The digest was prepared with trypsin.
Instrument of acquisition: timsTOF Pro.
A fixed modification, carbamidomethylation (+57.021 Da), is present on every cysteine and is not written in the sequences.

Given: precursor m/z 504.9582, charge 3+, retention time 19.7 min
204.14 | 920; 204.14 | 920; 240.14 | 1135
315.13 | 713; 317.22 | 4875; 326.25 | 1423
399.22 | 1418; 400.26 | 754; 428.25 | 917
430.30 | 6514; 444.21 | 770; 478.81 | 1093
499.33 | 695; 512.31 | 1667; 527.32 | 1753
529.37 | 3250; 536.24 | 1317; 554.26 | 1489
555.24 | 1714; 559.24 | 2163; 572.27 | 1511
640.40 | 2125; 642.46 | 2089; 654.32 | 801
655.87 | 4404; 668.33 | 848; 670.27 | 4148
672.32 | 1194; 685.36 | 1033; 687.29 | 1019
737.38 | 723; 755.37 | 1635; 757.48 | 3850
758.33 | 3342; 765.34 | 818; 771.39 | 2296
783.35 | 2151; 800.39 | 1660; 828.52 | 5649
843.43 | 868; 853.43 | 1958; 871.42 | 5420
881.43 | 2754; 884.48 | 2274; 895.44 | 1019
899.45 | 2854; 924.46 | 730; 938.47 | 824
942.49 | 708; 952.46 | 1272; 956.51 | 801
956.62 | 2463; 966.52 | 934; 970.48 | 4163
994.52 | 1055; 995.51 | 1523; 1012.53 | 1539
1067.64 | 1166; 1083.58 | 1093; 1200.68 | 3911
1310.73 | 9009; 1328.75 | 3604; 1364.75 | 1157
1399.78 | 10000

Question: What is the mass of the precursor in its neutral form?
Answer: 1511.853 Da, which is the difference m/z − 1.00728 multiplied by 3.

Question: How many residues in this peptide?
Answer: The peptide has 14 residues.

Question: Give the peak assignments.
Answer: y2+ 204.14, internal AQD 315.13, y3+ 317.22, internal ADLV 399.22, internal KADL 428.25, y4+ 430.30, y9++ 478.81, y5+ 529.37, y6+ 642.46, y12-H2O++ 655.87, b6-NH3+ 668.33, b6+ 685.36, y7+ 757.48, y8+ 828.52, a8+ 843.43, b8+ 871.42, y9+ 956.62, y10-H2O+ 1067.64, b10+ 1083.58, y11+ 1200.68, y12-H2O+ 1310.73, y12+ 1328.75, y13+ 1399.78

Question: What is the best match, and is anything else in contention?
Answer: LAQDEKADLVILGK
Confidence in the match: very strong